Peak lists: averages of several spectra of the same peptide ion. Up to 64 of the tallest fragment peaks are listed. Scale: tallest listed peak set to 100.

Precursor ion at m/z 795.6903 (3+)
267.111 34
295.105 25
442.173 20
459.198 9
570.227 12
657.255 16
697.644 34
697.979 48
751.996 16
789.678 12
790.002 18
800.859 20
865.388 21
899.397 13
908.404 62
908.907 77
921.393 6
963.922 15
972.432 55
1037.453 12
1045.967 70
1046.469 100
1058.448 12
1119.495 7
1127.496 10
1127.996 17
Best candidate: MYFQSQEQTLAHDAHSYSGGK [90%]
Chemical formula: C103H149N29O35S; Monoisotopic mass: 2384.0492 Da; Matched intensity: 96%; Cleavages seen: 8 of 20
Ions assigned: a2 = 267.111, b2 = 295.105, b3 = 442.173, int(AHSY) = 459.198, b4 = 570.227, b5 = 657.255, y19^3 = 697.644, y19^3 iso1 = 697.979, y20^3 = 751.996, p-H2O^3 = 789.678, p-NH3^3 = 790.002, y15^2 = 800.859, y17-H2O^2 = 899.397, y17^2 = 908.404, y17^2 iso1 = 908.907, y9 = 921.393, y18-NH3^2 = 963.922, y18^2 = 972.432, y19-NH3^2 = 1037.453, y19^2 = 1045.967, y19^2 iso1 = 1046.469, y10 = 1058.448, y20^2 = 1127.496, y20^2 iso1 = 1127.996

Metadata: The specimen is from Zea mays. Fragment ions were generated by CID.